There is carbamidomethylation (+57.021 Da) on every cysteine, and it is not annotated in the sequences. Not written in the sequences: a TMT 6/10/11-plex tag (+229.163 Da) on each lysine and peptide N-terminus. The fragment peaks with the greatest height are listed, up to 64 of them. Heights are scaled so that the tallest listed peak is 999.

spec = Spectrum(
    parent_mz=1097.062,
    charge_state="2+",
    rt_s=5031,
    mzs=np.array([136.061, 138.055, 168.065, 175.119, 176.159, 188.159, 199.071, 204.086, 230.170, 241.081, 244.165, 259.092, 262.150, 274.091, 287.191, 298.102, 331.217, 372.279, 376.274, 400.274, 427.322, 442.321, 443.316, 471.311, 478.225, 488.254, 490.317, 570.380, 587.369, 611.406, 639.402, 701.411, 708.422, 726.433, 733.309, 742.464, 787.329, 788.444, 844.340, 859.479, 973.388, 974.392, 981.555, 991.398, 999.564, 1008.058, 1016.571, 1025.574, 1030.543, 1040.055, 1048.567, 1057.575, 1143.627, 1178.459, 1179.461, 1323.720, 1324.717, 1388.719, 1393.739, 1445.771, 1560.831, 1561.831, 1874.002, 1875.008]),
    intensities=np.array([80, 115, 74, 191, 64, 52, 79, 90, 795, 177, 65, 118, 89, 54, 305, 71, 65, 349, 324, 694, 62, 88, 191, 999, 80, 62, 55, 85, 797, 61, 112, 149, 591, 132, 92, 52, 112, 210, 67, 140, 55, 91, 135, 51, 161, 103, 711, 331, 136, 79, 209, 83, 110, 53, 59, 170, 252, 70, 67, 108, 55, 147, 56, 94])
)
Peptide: GIAPAS[Phospho]PM[Oxidation]LGNASNPNK
Reliability: almost certain
PTMs: phosphorylation on S6 and oxidation on M8; Intensity explained: 57%; Bonds covered: 12 of 16; Protein: MAP/microtubule affinity-regulating kinase 3 (MARK3, P27448); Location: 464-480; Taxon: Homo sapiens; Measured neutral mass: 2192.109 Da; Order not fixed by the main ion series: P4-A5, S6-M8, G10-N11
Labelled peaks:
471.31  b3
587.37  y3
230.17  intact tag
400.27  b2
708.42  b6-H3PO4
372.28  a2
376.27  y1
287.19  b1
1324.72  y11-CH4SO isotope
788.44  y5
443.32  a3
1323.72  y11-CH4SO
701.41  y4
859.48  y6
1030.54  y8
639.40  b5
1143.63  y9
611.41  a5
490.32  y2

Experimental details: The origin of the sample is Homo sapiens. The sample: material: cells; medium: IMDM with GlutaMAX and 10% fetal bovine serum; extract: pSer/pThr phosphopeptides (Ti4+-IMAC). Protein digestion was performed with trypsin. Spectra from Q Exactive Plus, fragmentation method HCD.